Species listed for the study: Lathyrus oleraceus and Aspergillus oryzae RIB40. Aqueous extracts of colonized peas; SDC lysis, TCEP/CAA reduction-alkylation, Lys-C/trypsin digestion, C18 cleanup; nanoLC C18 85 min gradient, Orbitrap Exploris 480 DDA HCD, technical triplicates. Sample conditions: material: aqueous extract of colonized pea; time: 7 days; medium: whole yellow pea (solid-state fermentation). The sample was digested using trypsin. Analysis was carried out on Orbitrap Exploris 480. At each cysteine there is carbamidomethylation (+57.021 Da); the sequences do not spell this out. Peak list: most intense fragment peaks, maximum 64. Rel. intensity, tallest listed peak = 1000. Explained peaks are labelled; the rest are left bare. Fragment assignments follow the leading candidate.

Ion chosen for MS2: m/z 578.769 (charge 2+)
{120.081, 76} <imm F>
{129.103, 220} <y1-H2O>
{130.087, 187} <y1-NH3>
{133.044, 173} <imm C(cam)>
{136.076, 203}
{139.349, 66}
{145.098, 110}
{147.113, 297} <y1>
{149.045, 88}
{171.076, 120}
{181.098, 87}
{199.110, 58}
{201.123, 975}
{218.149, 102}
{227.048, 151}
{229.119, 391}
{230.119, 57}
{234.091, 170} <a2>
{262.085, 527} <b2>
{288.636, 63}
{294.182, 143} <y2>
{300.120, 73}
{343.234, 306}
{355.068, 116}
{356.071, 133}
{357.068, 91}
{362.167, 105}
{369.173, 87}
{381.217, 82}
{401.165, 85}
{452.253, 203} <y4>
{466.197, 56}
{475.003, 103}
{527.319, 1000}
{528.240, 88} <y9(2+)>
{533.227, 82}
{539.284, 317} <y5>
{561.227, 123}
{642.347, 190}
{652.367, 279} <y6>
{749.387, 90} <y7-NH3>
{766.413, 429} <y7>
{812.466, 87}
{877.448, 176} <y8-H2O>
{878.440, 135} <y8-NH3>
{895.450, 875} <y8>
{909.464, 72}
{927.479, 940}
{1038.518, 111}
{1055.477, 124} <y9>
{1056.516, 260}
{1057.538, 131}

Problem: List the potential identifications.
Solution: TCENLSGTFK
How sure: 0.99

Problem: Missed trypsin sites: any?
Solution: Count: 0.

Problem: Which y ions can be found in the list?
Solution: y1, y2, y4, y5, y6, y7, y8 and y9.

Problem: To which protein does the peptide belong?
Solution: Defensin-2 (P81930, Pisum sativum), residues 2 to 11 (not unique: other genes encoding it, 1).